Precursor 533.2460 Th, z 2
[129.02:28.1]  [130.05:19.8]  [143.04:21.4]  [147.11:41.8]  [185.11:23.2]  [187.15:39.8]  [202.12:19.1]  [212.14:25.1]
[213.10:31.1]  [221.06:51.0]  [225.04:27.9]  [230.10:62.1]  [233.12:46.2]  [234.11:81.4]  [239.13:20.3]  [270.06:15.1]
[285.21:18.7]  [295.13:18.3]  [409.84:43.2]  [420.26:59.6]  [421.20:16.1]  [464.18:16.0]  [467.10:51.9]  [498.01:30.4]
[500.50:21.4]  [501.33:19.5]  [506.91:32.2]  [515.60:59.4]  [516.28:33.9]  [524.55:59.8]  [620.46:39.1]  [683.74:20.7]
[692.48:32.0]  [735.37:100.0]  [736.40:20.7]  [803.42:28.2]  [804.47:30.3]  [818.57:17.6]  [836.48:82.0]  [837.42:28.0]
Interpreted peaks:
y1 +K	147.11
y2 +S	234.11
y3 +W	420.26
y5 +SI	620.46
y6 +D	735.37
y7 +T	836.48
b2 +DN	230.10
y1-H2O	129.02
b2-H2O	212.14
b2-NH3	213.10
a2	202.12
parent-H2O²⁺	524.55
y3 M+1	421.20
y6 M+1	736.40
y7 M+1	837.42
Potential peptides:
1. DNTDSIWSK (prob. 99%)
Elemental formula: C45H68N12O18
Calculated mass: 1064.4775 Da
Explained intensity: 48%
Bonds covered: 6 of 8
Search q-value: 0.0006
Protein match: Peptidase C39-like domain-containing protein (Ccel_2796, B8I7M2)
Residues: 51-59
Taxon: Ruminiclostridium cellulolyticum
Residues whose order the peaks leave open: D1-N2, S5-I6

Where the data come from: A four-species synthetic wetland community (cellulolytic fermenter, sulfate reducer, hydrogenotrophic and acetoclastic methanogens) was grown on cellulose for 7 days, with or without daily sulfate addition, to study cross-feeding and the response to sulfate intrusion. Sample conditions: organism: Ruminiclostridium cellulolyticum + Desulfovibrio vulgaris + Methanospirillum hungatei + Methanosaeta concilii; strain: H10 + Hildenborough + JF-1 + GP6; material: cells (quad-culture cell pellet); medium: modified VM medium with 10 g/L cellulose. Digested with trypsin. Acquisition details: instrument LTQ Orbitrap Elite, fragmentation HCD. Low-resolution MS/MS; allow 0.5 m/z on fragment masses.